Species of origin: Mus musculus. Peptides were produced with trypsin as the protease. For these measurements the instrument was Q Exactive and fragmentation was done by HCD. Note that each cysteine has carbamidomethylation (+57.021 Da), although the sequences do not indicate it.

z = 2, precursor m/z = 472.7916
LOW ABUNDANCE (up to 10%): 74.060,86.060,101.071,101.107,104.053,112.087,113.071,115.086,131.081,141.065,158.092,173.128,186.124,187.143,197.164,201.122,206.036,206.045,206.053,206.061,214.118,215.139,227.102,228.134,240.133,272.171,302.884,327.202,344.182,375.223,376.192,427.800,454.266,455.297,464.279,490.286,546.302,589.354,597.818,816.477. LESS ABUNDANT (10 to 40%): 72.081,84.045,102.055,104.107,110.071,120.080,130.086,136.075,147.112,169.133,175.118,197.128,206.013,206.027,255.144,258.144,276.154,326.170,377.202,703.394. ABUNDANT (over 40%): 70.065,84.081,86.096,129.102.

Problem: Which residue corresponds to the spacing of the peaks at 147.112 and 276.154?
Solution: For a gap of 129.042, the match is glutamate (E), with residue mass 129.043.

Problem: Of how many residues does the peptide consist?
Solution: 8 residues in total.

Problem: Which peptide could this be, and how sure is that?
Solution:
#1 KLNVLTEK - confident

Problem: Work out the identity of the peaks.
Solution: 72.081 is imm. V, 74.060 is imm. T, 84.045 is imm. E-H2O, 84.081 is imm. K-NH3, 86.096 is imm. L/I, 101.107 is a1+, 102.055 is imm. E, 129.102 is y1-H2O+, 130.086 is y1-NH3+, 147.112 is y1+, 258.144 is y2-H2O+, 276.154 is y2+, 326.170 is LTE-H2O internal, 327.202 is LNV internal, 344.182 is LTE internal, 377.202 is y3+, 455.297 is b4+, 464.279 is precursor-NH3++, 490.286 is y4+, 589.354 is y5+, 703.394 is y6+, 816.477 is y7+

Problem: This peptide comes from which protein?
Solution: Myosin light chain kinase 3 (Mylk3, Q3UIZ8), residues 31 to 38.

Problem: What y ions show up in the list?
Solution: y1, y2, y3, y4, y5, y6 and y7.

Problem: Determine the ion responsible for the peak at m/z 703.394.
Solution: Peak m/z 703.394 -> y6+: the last 6 residues (NVLTEK), charge 1+.

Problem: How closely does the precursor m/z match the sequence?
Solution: Error in ppm: -1.7 (calculated m/z 472.7924).